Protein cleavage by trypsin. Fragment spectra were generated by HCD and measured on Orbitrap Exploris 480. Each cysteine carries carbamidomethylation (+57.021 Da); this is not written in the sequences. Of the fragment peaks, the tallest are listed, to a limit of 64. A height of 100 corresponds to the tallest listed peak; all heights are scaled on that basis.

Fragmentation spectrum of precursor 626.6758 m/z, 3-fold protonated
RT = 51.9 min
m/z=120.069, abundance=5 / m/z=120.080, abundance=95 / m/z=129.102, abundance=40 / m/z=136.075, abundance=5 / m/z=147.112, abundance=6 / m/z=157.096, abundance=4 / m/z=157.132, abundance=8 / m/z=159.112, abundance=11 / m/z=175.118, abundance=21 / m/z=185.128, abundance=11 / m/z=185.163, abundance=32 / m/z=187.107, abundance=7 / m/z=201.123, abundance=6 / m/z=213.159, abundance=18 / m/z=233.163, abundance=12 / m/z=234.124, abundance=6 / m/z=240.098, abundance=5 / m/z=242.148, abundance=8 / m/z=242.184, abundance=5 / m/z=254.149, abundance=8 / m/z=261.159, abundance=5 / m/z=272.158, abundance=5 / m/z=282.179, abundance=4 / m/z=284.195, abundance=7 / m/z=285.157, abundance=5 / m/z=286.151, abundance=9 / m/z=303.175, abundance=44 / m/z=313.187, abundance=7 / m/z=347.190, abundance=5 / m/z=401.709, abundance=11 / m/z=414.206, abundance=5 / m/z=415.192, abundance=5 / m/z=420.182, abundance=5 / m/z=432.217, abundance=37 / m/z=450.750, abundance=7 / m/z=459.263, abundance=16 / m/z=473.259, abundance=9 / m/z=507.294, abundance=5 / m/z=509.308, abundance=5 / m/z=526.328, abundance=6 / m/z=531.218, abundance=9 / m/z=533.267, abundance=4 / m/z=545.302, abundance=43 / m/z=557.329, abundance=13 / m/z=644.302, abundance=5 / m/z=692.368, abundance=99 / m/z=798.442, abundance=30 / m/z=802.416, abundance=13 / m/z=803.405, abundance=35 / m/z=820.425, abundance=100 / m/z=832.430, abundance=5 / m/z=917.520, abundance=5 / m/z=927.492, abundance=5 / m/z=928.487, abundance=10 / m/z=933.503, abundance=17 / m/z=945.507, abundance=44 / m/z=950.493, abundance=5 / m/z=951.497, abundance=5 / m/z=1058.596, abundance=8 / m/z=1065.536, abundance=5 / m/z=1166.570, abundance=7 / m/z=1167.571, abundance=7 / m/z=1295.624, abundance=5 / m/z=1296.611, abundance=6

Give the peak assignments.
175.118 [y1 +R], 303.175 [y2 +Q], 432.217 [y3 +E], 545.302 [y4 +L], 692.368 [y5 +F], 820.425 [y6 +Q], 933.503 [y7 +L], 242.184 [b2 +LK], 526.328 [b5 +GVQ], 798.442 [b8 +GTN], 945.507 [b9 +F], 473.259 [b9^2], 1058.596 [b10 +L], 286.151 [y2-17], 414.206 [y3-18], 415.192 [y3-17], 802.416 [y6-18], 803.405 [y6-17], 401.709 [y6-18^2], 282.179 [b3-17], 509.308 [b5-17], 927.492 [b9-18], 928.487 [b9-17], 917.520 [a9], 129.102 [int. GV-28], 157.096 [int. GV], 233.163 [int. FL-28], 242.148 [int. LQ], 261.159 [int. FL], 420.182 [int. GTNF], 120.080 [imm(F)]

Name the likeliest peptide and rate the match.
LKGVQGTNFLQFLEQR
Assignment confidence: fairly high, 95%

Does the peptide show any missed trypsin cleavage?
1 skipped, after K2.

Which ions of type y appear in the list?
y1, y2, y3, y4, y5, y6 and y7.

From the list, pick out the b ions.
b2, b5, b8, b9 and b10.

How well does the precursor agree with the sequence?
The calculated m/z comes out at 626.6793, for an error of -5.5 ppm.